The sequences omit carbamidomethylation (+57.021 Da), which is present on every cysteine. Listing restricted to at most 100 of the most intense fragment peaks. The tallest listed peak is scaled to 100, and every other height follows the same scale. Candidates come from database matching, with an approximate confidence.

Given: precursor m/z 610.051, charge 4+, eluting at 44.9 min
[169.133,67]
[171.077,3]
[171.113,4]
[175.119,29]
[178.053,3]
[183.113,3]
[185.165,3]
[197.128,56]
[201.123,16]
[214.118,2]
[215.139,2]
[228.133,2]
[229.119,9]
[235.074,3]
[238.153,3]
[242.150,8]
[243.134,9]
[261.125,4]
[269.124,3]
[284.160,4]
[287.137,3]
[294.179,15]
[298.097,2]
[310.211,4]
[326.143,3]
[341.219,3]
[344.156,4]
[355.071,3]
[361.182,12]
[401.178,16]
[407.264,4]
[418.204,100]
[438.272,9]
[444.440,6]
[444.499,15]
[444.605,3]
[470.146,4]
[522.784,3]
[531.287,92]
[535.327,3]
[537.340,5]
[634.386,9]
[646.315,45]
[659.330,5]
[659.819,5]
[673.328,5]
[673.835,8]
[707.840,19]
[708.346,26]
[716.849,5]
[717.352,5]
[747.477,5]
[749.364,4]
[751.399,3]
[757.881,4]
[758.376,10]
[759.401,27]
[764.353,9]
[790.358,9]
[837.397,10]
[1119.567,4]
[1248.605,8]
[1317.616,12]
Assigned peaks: 175.119 [y1], 361.182 [y3], 418.204 [y4], 531.287 [y5], 646.315 [y6], 759.401 [y7], 197.128 [b2], 294.179 [b3], 634.386 [b6], 287.137 [y2-NH3], 344.156 [y3-NH3], 401.178 [y4-NH3], 169.133 [a2], 171.113 [IG internal], 201.123 [LD-CO internal], 228.133 [QV internal], 229.119 [LD internal], 235.074 [SM(ox) internal], 242.150 [LQ internal], 261.125 [M(ox)L internal], 298.097 [HC internal], 310.211 [PVL internal], 341.219 [VLQ internal], 407.264 [PPVL internal], 438.272 [PVLQ internal], 470.146 [HCGD internal], 537.340 [PVLQV internal]
Potential peptides:
- VPPVLQVLHCGDESM(ox)LDIGGER: probable, 90%
PTMs: oxidation on M15 | Share of listed intensity explained: 71% | Backbone bonds with an ion: 9 of 21 | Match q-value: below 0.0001 | Taxon: Homo sapiens | Neutral mass: 2436.175 Da | Stretches of unproven order: V1-P2, V4-Q6, V7-M15, G20-E21

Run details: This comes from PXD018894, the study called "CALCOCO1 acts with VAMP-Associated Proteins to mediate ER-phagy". This sample is of Homo sapiens origin. The sample: strain: Flp-In T-REx HEK293; material: cell lysate; genotype: stable expression of EGFP-CALCOCO1; treatment: bait: EGFP-CALCOCO1; extract: GFP immunoprecipitate. Digest: trypsin. MS/MS on Q Exactive, fragmentation by HCD.